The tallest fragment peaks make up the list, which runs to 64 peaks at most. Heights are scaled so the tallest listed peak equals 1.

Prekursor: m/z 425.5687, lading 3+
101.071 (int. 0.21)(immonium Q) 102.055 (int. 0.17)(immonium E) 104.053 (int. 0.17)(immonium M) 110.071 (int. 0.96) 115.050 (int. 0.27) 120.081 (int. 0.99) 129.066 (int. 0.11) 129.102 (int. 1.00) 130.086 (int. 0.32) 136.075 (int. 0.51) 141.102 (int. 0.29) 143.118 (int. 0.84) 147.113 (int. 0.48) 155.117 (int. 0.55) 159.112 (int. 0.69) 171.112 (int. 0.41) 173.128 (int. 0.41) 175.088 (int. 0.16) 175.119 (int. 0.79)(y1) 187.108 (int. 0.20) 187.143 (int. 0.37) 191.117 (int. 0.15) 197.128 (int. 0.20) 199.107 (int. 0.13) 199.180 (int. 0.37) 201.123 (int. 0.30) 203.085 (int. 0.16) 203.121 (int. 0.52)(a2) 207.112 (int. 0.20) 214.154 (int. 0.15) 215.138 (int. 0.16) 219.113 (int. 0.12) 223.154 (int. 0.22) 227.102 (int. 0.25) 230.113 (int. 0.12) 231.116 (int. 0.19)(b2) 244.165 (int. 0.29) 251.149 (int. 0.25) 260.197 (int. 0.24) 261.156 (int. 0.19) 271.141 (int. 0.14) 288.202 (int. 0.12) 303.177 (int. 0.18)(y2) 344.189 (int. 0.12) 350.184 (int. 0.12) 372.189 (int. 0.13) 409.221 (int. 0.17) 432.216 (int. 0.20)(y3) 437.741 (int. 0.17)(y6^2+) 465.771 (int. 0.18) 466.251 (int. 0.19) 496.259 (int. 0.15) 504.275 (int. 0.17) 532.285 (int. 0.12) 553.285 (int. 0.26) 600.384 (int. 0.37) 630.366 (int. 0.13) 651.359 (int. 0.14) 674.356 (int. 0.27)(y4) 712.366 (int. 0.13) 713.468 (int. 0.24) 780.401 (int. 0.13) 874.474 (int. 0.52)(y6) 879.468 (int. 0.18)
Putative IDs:
1. VMAVSLK[+114.0429]EQR (99%)
Modified residues: a diglycine remnant of ubiquitin on K7
Molecular formula: C53H95N17O17S
Monoisotopic mass: 1273.6813 Da
Intensity explained: 18%
Bond coverage: 6 of 9
Precursor neutral mass: 1273.684 Da
Residues the ladder does not order: V1-M2, A3-V4, S5-L6

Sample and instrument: Source organism: Arabidopsis thaliana. Conditions of this sample: material: seedling; treatment: dexamethasone (DEX); dose: 10 uM; time: 6 h; medium: Murashige and Skoog medium; extract: ubiquitin remnant (K-ε-GG) peptide immunoprecipitation. The protease used was trypsin. These are HCD spectra acquired on Q Exactive Plus.